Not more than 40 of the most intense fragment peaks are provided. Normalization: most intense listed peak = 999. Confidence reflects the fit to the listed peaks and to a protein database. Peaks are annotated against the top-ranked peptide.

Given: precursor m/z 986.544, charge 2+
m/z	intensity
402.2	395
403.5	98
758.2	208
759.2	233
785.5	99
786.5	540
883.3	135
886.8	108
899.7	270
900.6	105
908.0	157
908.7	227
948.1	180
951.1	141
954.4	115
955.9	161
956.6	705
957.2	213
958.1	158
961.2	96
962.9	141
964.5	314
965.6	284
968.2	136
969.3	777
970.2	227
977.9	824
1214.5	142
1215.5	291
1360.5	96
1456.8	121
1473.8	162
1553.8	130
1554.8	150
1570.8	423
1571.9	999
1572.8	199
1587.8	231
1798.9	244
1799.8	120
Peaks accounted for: [(402.2, "y3"), (758.2, "y6"), (899.7, "b14^2+"), (977.9, "precursor-H2O^2+"), (1214.5, "b9"), (1215.5, "y10"), (1553.8, "b12-NH3"), (1554.8, "b12-NH3 isotope"), (1570.8, "b12")]
Proposed peptide: [TMT6plex]-RNLGSINTELQDVQR
ID confidence: good
Mods: a TMT 6/10/11-plex tag on the N-terminus
Molecular formula: C79[13C]4H143N26[15N]O28
Matched intensity: 27%
Bonds covered: 4 of 14
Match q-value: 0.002
Protein match: Vesicle-trafficking protein SEC22b (SEC22B, O75396)
Organism: Homo sapiens
Precursor neutral mass: 1971.073 Da
Order not shown by the fragments: R1-S5, I6-E9, L10-D12, V13-Q14

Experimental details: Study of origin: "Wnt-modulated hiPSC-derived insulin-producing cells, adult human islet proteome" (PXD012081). Derived from Homo sapiens. Sample details: run type: fraction series; material: hiPSC-derived pancreatic endocrine cells and adult pancreatic islets (mixed in TMT pool); extract: basic pH reversed-phase peptide fraction. Cleaved with trypsin. The fragmentation method was CID, and the measurements were made on Orbitrap Fusion. Fragments were measured at unit resolution, so match them within 0.5 m/z.